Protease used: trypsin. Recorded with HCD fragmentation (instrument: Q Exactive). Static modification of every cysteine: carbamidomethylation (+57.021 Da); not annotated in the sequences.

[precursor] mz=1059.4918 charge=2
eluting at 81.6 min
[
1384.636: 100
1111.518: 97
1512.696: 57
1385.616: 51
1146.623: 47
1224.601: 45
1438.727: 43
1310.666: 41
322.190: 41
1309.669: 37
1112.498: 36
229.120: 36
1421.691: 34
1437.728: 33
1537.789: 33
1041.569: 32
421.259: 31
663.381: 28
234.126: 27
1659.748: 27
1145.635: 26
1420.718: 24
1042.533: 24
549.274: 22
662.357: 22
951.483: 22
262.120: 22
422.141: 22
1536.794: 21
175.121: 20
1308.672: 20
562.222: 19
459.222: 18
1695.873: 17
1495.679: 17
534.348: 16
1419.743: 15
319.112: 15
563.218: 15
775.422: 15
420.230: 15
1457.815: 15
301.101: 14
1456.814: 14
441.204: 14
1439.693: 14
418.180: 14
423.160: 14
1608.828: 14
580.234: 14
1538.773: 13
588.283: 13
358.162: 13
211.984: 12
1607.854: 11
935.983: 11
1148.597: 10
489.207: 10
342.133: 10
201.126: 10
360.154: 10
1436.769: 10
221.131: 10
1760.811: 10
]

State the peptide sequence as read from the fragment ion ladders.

The neutral mass is 2116.969 Da for the 2+ precursor at m/z 1059.4918.

Take water plus a proton (19.018) as the start and read the y series from the C-terminus:
y1 175.121: +156.103 = R
y2 322.190: +147.069 = F
y3 421.259: +99.069 = V
y4 534.348: +113.089 = L/I
y5 663.381: +129.033 = E
y7 951.483: +288.102 = a mass that would fit C(+57.02) + Q
y8 1111.518: +160.035 = C(+57.02)
y9 1224.601: +113.083 = L/I
y10 1384.636: +160.035 = C(+57.02)
y11 1512.696: +128.060 = Q
y12 1659.748: +147.052 = F
y13 1760.811: +101.063 = T
Beyond the last y ion, up to the whole peptide (MH+): 357.17 = an unresolved gap

For the b series, read from the N-terminus and start from a proton (1.007):
b2 229.120: +228.113 = a mass that would fit D + L/I, or E + V, or M + P
b3 358.162: +129.042 = E
b4 459.222: +101.060 = T

Partial sequence: {228.113}ETFQCLC{288.102}ELVFR. L = Leu or Ile.

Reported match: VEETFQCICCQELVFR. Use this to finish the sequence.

Gap 228.113 -> VE (228.111)
Gap 288.102 -> C[Carbamidomethyl]Q (288.089)
Its calculated mass is 2116.938 Da, and the precursor gives 2116.969.

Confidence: confident
Marked peaks: 175.121 y1 | 322.190 y2 | 421.259 y3 | 534.348 y4 | 663.381 y5 | 951.483 y7 | 1111.518 y8 | 1224.601 y9 | 1384.636 y10 | 1512.696 y11 | 1659.748 y12 | 1760.811 y13 | 229.120 b2 | 358.162 b3 | 459.222 b4 | 1495.679 y11-NH3 | 441.204 b4-H2O | 588.283 b5-H2O | 201.126 a2